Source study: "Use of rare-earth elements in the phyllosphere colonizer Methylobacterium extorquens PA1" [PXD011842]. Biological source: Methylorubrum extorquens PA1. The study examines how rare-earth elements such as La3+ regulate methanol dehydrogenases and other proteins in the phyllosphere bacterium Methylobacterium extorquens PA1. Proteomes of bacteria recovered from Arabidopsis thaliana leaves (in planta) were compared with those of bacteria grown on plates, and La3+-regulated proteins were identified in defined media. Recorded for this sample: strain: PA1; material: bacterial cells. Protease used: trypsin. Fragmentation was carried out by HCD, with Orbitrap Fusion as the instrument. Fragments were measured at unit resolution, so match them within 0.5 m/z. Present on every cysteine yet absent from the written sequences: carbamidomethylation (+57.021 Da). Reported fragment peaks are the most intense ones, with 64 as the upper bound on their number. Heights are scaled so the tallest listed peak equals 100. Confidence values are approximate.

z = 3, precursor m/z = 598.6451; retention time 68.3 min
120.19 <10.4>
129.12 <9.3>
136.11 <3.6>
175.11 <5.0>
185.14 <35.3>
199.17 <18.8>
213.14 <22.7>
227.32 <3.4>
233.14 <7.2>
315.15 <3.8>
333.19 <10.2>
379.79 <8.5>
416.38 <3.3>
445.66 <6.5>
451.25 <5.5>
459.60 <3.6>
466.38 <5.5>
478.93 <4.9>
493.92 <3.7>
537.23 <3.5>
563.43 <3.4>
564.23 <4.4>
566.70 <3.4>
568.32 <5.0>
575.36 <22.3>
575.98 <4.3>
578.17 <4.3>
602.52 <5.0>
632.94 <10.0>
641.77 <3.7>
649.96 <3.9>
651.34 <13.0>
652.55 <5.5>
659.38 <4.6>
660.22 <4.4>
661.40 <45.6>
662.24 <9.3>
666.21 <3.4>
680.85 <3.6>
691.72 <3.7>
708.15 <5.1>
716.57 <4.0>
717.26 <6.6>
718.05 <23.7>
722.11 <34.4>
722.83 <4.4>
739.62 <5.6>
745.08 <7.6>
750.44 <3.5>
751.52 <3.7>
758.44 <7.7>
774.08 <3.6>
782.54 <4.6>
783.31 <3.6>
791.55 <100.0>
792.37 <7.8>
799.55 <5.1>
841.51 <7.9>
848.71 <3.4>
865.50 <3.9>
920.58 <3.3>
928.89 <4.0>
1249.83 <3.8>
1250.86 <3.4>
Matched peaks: y1 +R (175.11), y3 +SA (333.19), y7 (758.44), y7 2+ (379.79), y9 2+ +ID (493.92), y10 2+ +Y (575.36), y11 2+ +D (632.94), y12 2+ +G (661.40), y13 2+ +L (718.05), y14 2+ +F (791.55), b2 +LV (213.14), b11 (1249.83), y3-H2O (315.15), a2 (185.14), imm(F) (120.19), imm(Y) (136.11), b11 M+1 (1250.86)
Candidate peptides:
* LVFLGDYIDRGPDSAR (99%)
Theoretical neutral mass: 1792.9108 Da
Error: +1.5 ppm
Intensity explained: 53%
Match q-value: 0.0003